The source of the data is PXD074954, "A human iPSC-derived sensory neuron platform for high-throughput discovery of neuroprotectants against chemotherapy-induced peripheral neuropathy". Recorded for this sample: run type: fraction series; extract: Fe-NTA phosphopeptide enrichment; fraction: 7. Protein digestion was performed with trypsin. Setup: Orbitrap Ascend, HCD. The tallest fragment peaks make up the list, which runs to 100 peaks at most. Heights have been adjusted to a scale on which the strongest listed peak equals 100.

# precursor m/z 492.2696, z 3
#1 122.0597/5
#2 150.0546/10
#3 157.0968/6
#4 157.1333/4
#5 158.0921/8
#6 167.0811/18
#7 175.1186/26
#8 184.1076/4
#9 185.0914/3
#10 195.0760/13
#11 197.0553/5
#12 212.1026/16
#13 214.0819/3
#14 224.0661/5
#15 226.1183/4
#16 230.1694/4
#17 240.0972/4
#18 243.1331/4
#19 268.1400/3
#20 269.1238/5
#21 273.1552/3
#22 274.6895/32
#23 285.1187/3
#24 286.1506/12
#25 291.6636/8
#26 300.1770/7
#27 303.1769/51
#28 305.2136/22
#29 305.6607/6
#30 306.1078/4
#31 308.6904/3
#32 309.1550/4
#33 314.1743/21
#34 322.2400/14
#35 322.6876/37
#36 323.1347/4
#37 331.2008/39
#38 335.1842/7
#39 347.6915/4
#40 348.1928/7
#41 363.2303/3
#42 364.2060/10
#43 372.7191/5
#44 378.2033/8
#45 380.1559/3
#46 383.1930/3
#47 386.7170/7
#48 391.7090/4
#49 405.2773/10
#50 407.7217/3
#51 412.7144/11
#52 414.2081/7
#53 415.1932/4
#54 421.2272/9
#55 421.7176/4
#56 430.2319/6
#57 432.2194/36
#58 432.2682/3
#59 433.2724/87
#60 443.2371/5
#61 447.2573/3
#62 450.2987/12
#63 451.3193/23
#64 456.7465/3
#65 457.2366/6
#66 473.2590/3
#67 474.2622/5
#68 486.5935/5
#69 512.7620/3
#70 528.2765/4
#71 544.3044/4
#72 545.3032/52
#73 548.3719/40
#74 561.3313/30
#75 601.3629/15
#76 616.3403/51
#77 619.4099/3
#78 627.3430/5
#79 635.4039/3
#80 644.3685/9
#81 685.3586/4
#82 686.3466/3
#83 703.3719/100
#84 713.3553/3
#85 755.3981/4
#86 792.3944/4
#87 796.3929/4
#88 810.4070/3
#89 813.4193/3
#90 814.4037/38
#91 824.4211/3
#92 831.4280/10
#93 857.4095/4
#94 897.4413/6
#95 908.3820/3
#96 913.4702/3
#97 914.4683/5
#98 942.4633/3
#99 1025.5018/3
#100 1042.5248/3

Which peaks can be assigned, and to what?
175.1186: y1 +R
303.1769: y2 +Q
432.2194: y3 +E
545.3032: y4 +L
273.1552: y4²⁺
616.3403: y5 +A
703.3719: y6 +S
831.4280: y7 +Q
914.4683: y8 +T[-18.0106]
1042.5248: y9 +Q
433.2724: b1 +[+304.2071]-Q
561.3313: b2 +Q
644.3685: b3 +T[-18.0106]
158.0921: y1-NH3
286.1506: y2-NH3
414.2081: y3-H2O
415.1932: y3-NH3
528.2765: y4-NH3
685.3586: y6-H2O
686.3466: y6-NH3
813.4193: y7-H2O
814.4037: y7-NH3
897.4413: y8-NH3
1025.5018: y9-NH3
512.7620: y9-H2O²⁺
544.3044: b2-NH3
627.3430: b3-NH3
755.3981: b4-NH3
913.4702: b6-NH3
405.2773: a1
486.5935: parent-NH3³⁺
184.1076: int QT[-18.0106]-CO
212.1026: int QT[-18.0106]
243.1331: int LE
305.2136: cleaved tag

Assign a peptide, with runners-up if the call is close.
* [+304.2071]-QQT[-18.0106]QSALEQR (90%)

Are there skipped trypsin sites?
Missed cleavages: none.

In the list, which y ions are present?
y1, y2, y3, y4, y5, y6, y7, y8 and y9.

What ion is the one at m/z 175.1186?
What appears at m/z 175.1186 is y1, namely the last residue (R), charge 1+.